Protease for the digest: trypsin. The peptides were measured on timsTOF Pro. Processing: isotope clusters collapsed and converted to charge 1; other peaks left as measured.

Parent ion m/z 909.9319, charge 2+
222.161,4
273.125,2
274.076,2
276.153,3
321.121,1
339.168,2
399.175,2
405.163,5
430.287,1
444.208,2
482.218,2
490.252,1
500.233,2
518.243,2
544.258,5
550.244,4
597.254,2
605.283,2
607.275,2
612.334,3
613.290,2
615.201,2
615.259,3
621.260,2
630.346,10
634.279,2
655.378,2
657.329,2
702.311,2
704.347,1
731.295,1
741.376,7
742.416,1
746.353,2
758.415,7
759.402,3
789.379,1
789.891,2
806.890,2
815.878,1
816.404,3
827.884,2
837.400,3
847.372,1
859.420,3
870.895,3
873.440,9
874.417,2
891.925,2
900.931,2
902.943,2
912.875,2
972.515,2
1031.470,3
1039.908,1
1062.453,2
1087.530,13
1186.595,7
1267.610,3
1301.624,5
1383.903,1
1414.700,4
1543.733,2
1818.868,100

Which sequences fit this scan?
TSTDLDVDVDQPKEEK, 99%

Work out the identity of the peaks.
276.153 y2, 630.346 y5, 758.415 y6, 873.440 y7, 972.515 y8, 1087.530 y9, 544.258 y9^2+, 1186.595 y10, 1301.624 y11, 1414.700 y12, 815.878 y14^2+, 859.420 y15^2+, 405.163 b4, 518.243 b5, 847.372 b8, 1543.733 b14, 612.334 y5-H2O, 741.376 y6-NH3, 806.890 y14-H2O^2+, 500.233 b5-H2O, 615.259 b6-H2O, 827.884 b15-H2O^2+, 490.252 a5, 900.931 parent-H2O^2+, 1818.868 parent

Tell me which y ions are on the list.
y2, y5, y6, y7, y8, y9, y10, y11, y12, y14 and y15.

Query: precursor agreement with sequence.
Referenced to the computed m/z of 909.9338, the error is -2.1 ppm.

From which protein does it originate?
Latent-transforming growth factor beta-binding protein 1 (LTBP1, Q14766), residues 1331 to 1346.

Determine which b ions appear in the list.
b4, b5, b8 and b14.